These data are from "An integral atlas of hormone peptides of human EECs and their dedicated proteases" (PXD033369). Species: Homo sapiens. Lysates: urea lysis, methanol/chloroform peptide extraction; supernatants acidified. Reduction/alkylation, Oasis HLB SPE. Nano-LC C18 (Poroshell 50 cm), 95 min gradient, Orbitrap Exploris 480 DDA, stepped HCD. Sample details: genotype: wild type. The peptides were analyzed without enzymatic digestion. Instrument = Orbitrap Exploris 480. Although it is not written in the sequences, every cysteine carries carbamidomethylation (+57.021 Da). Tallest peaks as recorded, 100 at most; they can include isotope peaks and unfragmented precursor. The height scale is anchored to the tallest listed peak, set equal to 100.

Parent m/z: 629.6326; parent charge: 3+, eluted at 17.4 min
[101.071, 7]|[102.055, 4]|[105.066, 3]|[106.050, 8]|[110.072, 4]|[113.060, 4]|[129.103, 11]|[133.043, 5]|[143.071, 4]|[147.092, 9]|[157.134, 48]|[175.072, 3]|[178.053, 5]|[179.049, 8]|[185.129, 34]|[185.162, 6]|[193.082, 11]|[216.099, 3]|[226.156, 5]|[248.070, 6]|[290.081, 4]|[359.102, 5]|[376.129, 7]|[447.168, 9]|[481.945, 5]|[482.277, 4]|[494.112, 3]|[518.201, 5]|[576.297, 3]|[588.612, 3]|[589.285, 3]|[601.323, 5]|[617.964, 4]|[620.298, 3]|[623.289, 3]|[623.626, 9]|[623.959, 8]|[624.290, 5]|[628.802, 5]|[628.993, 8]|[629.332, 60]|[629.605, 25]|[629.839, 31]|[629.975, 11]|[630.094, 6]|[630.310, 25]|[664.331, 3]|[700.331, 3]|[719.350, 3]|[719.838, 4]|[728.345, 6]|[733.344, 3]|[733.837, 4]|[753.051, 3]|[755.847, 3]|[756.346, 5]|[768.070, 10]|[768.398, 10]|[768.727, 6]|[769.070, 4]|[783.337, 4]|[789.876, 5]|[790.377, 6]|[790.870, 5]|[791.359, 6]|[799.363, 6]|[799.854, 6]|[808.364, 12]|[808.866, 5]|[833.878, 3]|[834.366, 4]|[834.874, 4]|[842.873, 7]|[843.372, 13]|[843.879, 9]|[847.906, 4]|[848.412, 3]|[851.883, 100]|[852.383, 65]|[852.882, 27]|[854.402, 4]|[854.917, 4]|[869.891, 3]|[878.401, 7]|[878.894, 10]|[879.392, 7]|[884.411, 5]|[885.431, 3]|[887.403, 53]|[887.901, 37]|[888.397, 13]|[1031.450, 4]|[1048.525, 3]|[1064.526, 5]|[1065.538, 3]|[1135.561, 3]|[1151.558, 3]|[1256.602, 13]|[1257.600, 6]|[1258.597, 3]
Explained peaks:
ion	m/z
y1	106.05
y2	193.08
y7	783.34
y9	1031.45
y11	1256.60
y14²⁺	808.36
y15²⁺	851.88
y16²⁺	887.40
b2	185.13
b7	728.35
b15²⁺	847.91
y2-H2O	175.07
y11-NH3²⁺	620.30
y13-H2O²⁺	719.35
y13-NH3²⁺	719.84
y14-H2O²⁺	799.36
y14-NH3²⁺	799.85
y15-H2O²⁺	842.87
y15-NH3²⁺	843.37
y16-H2O²⁺	878.40
y16-NH3²⁺	878.89
a2	157.13
precursor-H2O³⁺	623.63
internal SQ	216.10
internal PK	226.16
internal SC	248.07
internal SCQ	376.13
internal ASCQ	447.17
immonium Q	101.07
immonium C(cam)	133.04
precursor-H2O³⁺+i	623.96
precursor-H2O³⁺+2i	624.29
y14²⁺+i	808.87
y15-NH3²⁺+i	843.88
b15²⁺+i	848.41
y15²⁺+i	852.38
y15²⁺+2i	852.88
y16-NH3²⁺+i	879.39
y16²⁺+i	887.90
y16²⁺+2i	888.40
y11+i	1257.60
y11+2i	1258.60
Peptide candidates:
- LASCQAPKTFKSCSQSS - 99%
Modifications: only the fixed ones | Chemical formula: C77H127N23O28S2 | Calculated monoisotopic mass: 1885.8662 Da | Precursor error: +5.2 ppm